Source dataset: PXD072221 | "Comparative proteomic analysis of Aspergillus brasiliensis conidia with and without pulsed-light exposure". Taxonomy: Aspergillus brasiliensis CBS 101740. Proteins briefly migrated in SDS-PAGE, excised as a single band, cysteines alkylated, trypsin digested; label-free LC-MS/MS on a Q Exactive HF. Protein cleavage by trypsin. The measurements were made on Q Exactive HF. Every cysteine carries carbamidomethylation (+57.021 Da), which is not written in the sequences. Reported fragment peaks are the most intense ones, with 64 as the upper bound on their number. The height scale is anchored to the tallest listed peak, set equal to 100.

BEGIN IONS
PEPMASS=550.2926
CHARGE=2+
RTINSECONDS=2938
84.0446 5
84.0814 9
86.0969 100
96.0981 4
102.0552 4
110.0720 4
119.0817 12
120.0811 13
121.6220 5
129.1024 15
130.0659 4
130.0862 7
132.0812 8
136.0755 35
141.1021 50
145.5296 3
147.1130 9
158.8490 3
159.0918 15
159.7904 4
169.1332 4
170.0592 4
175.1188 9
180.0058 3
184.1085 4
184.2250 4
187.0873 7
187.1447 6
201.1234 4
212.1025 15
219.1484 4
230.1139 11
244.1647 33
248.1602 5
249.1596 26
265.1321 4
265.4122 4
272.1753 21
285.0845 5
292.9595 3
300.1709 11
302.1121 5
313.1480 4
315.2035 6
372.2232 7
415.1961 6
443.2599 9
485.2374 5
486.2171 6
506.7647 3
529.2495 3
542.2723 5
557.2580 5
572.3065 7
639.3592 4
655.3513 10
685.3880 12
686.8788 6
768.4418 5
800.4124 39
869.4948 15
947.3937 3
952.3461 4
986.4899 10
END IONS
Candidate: IWDIEAGAPK - 0.99
Chemical formula: C51H78N12O15; Error: -0.3 ppm; Cleavages seen: 9 of 9; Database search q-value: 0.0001; Source protein: Coronin (ASPBRDRAFT_665186, A0A1L9UYF9); Species: Aspergillus brasiliensis; Neutral mass: 1098.571 Da
Peak labels:
y1	147.1130
y2	244.1647
y3	315.2035
y4	372.2232
y5	443.2599
y6	572.3065
y7	685.3880
y8	800.4124
y9	986.4899
b2	300.1709
b3	415.1961
y1-H2O	129.1024
y1-NH3	130.0862
y9-NH3++	485.2374
a2	272.1753
int(WD)	302.1121
imm(E-H2O)	84.0446
imm(K-NH3)	84.0814
imm(L/I)	86.0969
imm(E)	102.0552
imm(W)	159.0918